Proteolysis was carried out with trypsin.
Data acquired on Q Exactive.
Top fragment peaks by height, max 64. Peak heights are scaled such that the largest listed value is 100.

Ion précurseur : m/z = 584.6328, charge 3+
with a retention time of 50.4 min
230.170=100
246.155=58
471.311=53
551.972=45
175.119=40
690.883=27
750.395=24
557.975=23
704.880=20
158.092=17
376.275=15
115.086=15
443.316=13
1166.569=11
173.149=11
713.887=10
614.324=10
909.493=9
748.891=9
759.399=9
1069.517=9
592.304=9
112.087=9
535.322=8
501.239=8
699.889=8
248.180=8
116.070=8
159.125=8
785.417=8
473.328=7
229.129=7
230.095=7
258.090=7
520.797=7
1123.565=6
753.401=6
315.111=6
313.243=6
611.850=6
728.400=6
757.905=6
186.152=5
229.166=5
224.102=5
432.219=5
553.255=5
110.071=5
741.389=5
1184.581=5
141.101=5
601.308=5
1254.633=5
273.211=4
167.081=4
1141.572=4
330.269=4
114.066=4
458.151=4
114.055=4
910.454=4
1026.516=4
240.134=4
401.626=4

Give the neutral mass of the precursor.
1750.877 Da [(m/z − 1.00728) × 3].

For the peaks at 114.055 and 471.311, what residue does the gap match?
Difference 357.256, in line with lysine (K) with a TMT 6/10/11-plex tag (residue mass 357.258).

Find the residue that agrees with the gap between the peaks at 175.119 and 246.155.
Measured gap 71.036 versus residue mass 71.037: a match to alanine (A).

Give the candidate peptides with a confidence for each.
#1 (+42.01)-AK(+229.16)PC(+57.02)GVRLS(+79.97)GEAR: 99%

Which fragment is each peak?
{"R-17 immonium": 112.087, "b(1)": 114.055, "y(1)-17": 158.092, "y(1)": 175.119, "y(2)-17": 229.129, "PC(+57.02)-28 internal": 230.095, "whole tag": 230.170, "y(2)": 246.155, "PC(+57.02) internal": 258.090, "PC(+57.02)G internal": 315.111, "y(4)": 432.219, "a(2)": 443.316, "b(2)": 471.311, "y(5)-98": 501.239, "b(7)(2+)": 520.797, "parent-98(3+)": 551.972, "y(11)-98(2+)": 592.304, "b(9)-98(2+)": 611.850, "y(6)-98": 614.324, "b(11)-98(2+)": 704.880, "b(4)": 728.400, "b(5)": 785.417}

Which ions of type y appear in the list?
y1, y2 and y4.

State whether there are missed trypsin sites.
1 in total, after R7.